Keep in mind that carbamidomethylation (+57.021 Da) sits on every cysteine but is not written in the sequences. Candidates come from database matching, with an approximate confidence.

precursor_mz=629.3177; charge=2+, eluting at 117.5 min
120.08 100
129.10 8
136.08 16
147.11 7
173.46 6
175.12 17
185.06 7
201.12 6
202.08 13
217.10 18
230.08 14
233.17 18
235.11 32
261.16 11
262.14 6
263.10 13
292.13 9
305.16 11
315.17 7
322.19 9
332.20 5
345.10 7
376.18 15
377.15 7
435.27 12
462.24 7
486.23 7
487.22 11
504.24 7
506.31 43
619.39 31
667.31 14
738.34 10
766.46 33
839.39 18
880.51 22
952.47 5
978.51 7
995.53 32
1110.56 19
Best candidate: FDDNFIALFR [very strong]
Formula: C60H84N14O16; Intensity explained: 67%; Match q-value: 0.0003; Taxon: Fusobacterium nucleatum; Order not fixed by the main ion series: none
Fragment annotation:
120.08 100 Imm-F
129.10 8 n/a
136.08 16 n/a
147.11 7 n/a
173.46 6 n/a
175.12 17 y1
185.06 7 n/a
201.12 6 n/a
202.08 13 internal DN-CO
217.10 18 n/a
230.08 14 internal DN
233.17 18 n/a
235.11 32 a2
261.16 11 n/a
262.14 6 n/a
263.10 13 b2
292.13 9 n/a
305.16 11 y2-NH3
315.17 7 n/a
322.19 9 y2
332.20 5 internal FIA
345.10 7 internal DDN
376.18 15 n/a
377.15 7 internal DNF
435.27 12 y3
462.24 7 n/a
486.23 7 n/a
487.22 11 n/a
504.24 7 n/a
506.31 43 y4
619.39 31 y5
667.31 14 n/a
738.34 10 n/a
766.46 33 y6
839.39 18 n/a
880.51 22 y7
952.47 5 n/a
978.51 7 y8-NH3
995.53 32 y8
1110.56 19 y9
Likely co-fragmented peptide: LFSNIEQVITAYQNDK (3+, m/z 628.32): 147.11 = y1, 261.16 = b2, 262.14 = y2, 376.18 = y3, 462.24 = b4, 504.24 = y4, 667.31 = y5, 738.34 = y6, 839.39 = y7, 952.47 = y8

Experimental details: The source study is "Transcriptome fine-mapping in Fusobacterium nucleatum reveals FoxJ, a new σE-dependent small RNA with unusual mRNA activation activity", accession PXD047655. The sample analysed here came from Fusobacterium nucleatum subsp. nucleatum ATCC 23726. The sample: strain: ATCC 23726; material: cells; genome: NZ_CP028109.1. The peptides come from proteins digested with trypsin. The fragmentation method was HCD, and the measurements were made on Orbitrap Fusion.